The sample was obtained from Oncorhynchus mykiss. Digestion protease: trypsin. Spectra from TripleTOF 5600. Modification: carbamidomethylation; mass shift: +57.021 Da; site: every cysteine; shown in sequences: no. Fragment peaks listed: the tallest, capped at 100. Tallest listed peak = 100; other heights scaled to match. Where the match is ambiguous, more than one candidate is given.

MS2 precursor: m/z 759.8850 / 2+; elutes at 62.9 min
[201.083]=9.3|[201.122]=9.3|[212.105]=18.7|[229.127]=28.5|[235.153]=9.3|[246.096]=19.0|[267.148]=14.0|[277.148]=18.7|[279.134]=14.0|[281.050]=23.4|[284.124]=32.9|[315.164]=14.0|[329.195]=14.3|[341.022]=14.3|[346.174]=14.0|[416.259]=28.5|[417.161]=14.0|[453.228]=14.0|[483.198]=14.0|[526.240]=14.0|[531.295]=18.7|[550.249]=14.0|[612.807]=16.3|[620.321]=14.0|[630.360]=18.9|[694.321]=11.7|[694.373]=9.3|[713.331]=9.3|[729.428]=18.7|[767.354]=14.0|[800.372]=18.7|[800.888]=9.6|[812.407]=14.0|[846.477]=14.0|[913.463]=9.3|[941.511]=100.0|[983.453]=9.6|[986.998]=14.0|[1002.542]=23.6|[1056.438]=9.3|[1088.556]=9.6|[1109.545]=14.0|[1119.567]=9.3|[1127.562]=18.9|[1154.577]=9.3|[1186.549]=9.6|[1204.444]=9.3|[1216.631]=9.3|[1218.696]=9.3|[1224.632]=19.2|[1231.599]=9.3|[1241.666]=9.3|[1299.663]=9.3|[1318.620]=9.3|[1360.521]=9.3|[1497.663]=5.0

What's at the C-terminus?
R, that is, arginine.

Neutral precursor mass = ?
1517.755 Da. Working: subtract the proton mass 1.00728 from the m/z, then multiply by 2.

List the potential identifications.
FFPGEPDVVDQIR, 0.99

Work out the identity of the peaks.
y3 416.259 | y4 531.295 | y5 630.360 | y6 729.428 | y8 941.511 | y10 1127.562 | y11 1224.632 | y11^2 612.807 | y10-H2O 1109.545 | a2 267.148 | int PGE 284.124

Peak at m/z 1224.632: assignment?
m/z 1224.632 corresponds to y11, i.e. the last 11 residues (PGEPDVVDQIR), charge 1+.

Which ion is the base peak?
m/z 941.511 is due to y8, that is, the last 8 residues (PDVVDQIR), charge 1+.